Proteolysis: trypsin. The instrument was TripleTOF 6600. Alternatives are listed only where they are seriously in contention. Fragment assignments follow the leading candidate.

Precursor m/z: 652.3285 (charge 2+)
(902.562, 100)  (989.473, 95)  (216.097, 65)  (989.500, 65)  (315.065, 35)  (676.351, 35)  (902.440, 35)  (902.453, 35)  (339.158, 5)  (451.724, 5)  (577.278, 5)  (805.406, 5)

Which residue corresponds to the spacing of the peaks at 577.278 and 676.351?
The distance between the peaks is 99.073, which fits the residue mass of valine (V), 99.068.

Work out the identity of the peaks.
216.097 b2, 451.724 y8++, 577.278 y5, 676.351 y6, 805.406 y7, 902.453 y8, 989.500 y9

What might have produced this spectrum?
TNVSPEVAETTR
Estimated probability: 99%
Also possible: nothing close

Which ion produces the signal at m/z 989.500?
Ion y9 is the peak at m/z 989.500: the last 9 residues (SPEVAETTR), charge 1+.